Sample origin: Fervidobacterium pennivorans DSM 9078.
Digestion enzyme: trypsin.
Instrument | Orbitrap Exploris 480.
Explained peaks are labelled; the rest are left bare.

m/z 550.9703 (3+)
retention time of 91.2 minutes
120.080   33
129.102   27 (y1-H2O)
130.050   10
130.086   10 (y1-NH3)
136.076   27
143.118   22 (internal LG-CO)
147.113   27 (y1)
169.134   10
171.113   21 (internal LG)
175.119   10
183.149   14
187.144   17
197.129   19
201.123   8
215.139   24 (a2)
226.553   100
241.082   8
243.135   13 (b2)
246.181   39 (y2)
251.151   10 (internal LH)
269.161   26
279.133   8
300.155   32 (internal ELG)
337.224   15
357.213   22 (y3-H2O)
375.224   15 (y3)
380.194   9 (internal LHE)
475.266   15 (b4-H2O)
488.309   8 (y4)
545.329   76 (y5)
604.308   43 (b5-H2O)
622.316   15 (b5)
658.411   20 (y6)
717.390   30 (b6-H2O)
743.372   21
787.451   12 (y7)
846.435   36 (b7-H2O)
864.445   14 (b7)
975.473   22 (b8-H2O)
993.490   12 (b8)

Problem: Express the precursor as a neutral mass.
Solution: 1649.889 Da; that is (m/z − 1.00728) times 3.

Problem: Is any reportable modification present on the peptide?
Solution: No.

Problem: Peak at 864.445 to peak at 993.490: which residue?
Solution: It works out to 129.045, which fits glutamate (E) (residue mass 129.043).

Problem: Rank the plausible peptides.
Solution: ELLHELEELGIEVK
Probability: 0.99
Alternative assignments: none close

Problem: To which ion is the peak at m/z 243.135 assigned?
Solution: mz=243.135; ion=b2; description=the first 2 residues (EL), charge 1+

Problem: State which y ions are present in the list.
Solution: y1, y2, y3, y4, y5, y6 and y7.

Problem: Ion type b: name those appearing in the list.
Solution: b2, b5, b7 and b8.